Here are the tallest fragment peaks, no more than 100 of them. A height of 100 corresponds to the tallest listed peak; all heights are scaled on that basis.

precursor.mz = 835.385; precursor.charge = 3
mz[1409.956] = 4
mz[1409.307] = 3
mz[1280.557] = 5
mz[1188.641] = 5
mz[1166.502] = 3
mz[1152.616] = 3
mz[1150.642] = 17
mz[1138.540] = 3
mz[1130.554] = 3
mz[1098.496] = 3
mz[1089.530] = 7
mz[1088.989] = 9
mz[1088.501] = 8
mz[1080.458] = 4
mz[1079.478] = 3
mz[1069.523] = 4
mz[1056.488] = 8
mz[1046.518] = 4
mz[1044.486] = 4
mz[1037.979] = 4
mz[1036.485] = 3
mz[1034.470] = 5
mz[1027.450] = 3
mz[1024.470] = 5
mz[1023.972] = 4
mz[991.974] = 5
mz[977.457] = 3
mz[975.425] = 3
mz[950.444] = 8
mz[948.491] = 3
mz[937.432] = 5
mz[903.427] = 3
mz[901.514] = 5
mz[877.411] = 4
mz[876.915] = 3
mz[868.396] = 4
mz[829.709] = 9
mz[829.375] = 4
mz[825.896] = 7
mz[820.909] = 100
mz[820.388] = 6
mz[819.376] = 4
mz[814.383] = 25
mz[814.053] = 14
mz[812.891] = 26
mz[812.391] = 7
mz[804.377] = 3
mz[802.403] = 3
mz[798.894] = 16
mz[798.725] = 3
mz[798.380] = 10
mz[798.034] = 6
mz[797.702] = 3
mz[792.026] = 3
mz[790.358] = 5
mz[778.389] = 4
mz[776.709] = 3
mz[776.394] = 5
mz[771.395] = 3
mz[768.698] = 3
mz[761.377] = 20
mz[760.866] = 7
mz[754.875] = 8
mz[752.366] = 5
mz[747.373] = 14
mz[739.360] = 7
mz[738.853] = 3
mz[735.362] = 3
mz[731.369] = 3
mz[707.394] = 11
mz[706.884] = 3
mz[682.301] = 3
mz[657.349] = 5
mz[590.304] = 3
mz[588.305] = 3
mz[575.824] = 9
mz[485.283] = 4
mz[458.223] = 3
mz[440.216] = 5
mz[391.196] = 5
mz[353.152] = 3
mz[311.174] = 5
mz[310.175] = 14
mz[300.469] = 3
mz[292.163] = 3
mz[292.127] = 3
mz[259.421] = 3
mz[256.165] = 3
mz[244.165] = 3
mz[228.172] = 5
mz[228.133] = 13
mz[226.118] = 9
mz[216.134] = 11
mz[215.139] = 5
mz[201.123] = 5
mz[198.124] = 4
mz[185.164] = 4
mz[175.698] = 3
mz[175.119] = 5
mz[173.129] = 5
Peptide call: [+42.0106]-ASKEM[+15.9949]FEDTVEERVINEEYK (prob. 0.90)
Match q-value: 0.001; Protein: Histone-binding protein RBBP7 (RBBP7, Q16576); Observed mass: 2503.133 Da
Fragment matches: 310.175 (y2), 682.301 (y5), 590.304 (y9++), 754.875 (y12++), 812.391 (y13++), 876.915 (y14++), 950.444 (y15++), 1023.972 (y16++), 1088.501 (y17++), 797.702 (y19+++), 458.223 (b4), 292.163 (y2-H2O), 868.396 (y14-NH3++), 991.974 (y16-CH4SO++), 1056.488 (y17-CH4SO++), 1079.478 (y17-H2O++), 311.174 (b3-H2O), 440.216 (b4-H2O), 903.427 (b15-NH3++), 1024.470 (b17-H2O++), 1088.989 (b18-H2O++), 814.053 (precursor-CH4SO+++), 829.375 (precursor-H2O+++), 829.709 (precursor-NH3+++), 798.034 (y19+++ isotope), 814.383 (precursor-CH4SO+++ isotope), 877.411 (y14++ isotope)

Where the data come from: Taxonomy: Homo sapiens. The sample: strain: HEK293; material: cell lysate; extract: GFP-Trap affinity pull-down. Proteins were subjected to digestion with trypsin. Tandem mass spectra were obtained on Q Exactive HF-X by means of HCD fragmentation.